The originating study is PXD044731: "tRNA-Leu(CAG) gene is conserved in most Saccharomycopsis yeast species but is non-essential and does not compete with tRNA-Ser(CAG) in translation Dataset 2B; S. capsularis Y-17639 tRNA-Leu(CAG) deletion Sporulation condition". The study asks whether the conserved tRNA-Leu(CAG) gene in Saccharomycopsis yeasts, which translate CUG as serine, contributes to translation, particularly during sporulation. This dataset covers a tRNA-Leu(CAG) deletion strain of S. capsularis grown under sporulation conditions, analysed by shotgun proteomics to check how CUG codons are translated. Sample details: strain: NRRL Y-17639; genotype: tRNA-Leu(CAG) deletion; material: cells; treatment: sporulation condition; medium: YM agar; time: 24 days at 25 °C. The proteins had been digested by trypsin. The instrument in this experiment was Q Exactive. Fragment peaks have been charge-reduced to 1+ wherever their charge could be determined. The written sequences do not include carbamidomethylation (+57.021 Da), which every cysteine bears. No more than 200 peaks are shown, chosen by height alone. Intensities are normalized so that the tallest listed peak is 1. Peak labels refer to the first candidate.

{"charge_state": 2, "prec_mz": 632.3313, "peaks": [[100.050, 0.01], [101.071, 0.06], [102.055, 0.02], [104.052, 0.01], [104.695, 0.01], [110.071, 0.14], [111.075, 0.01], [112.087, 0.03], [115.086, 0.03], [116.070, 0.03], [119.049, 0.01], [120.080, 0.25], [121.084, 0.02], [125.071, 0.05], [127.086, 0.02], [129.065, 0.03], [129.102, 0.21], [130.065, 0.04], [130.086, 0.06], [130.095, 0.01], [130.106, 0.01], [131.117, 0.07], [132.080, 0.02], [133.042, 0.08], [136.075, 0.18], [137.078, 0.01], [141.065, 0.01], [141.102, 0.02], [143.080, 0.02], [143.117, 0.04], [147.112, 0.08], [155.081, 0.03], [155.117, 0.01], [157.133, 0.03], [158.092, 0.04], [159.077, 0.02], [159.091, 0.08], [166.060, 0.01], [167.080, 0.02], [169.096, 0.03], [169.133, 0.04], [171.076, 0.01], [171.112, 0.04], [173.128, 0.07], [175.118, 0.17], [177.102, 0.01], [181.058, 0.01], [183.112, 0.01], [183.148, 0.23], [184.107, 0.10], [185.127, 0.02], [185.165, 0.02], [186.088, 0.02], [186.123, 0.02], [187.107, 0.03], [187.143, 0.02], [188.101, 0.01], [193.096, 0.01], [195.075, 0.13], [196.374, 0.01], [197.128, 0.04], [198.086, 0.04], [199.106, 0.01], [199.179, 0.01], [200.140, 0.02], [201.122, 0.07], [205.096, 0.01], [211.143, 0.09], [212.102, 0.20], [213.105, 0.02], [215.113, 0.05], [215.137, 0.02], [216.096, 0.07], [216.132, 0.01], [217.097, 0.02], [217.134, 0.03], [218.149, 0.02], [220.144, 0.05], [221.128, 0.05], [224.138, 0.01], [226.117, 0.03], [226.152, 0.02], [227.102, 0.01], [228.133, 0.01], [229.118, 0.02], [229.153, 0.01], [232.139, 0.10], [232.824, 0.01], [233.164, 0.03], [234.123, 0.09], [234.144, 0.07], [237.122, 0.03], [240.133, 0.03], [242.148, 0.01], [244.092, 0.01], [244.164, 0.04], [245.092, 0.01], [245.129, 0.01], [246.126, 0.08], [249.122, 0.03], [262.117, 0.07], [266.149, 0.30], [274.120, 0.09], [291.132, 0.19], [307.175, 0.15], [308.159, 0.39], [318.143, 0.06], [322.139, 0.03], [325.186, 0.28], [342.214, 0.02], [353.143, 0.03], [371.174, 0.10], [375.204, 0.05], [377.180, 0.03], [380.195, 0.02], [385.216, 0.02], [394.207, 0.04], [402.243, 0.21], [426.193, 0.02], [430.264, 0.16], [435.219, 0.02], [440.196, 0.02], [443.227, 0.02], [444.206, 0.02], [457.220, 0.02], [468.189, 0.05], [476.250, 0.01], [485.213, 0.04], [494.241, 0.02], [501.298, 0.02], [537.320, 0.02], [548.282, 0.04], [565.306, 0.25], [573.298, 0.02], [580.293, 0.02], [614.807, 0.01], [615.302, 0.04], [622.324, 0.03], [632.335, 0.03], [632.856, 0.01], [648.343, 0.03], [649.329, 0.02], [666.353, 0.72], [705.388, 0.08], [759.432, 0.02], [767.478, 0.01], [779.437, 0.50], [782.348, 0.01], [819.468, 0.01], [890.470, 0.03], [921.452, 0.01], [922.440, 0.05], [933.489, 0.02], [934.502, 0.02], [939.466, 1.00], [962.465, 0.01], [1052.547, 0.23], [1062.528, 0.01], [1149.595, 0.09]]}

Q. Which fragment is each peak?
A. y1 +R (175.118); y2 +G (232.139); y4 +GL (402.243); y5 +Y (565.306); y6 +T (666.353); y7 +I (779.437); y8 +C (939.466); y9 +L (1052.547); y10 +P (1149.595); b2 +NP (212.102); b3 +L (325.186); b4 +C (485.213); y1-NH3 (158.092); y2-NH3 (215.113); y4-NH3 (385.216); y5-NH3 (548.282); y6-H2O (648.343); y6-NH3 (649.329); y8-H2O (921.452); y8-NH3 (922.440); b2-NH3 (195.075); b3-H2O (307.175); b3-NH3 (308.159); b4-NH3 (468.189); b5-H2O (580.293); a2 (184.107); a4 (457.220); GL-CO internal (143.117); GL internal (171.112); PL-CO internal (183.148); IT-CO internal (187.143); IT-H2O internal (197.128); PL internal (211.143); IT internal (215.137); GLG internal (228.133); LC-CO internal (246.126); LC internal (274.120); TYG internal (322.139); PLC internal (371.174); ITYG internal (435.219); imm R-NH3 (112.087); imm C(cam) (133.042); imm Y (136.075); imm Y M+1 (137.078); b2 M+1 (213.105)

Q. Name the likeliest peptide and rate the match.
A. NPLCITYGLGR (almost certain)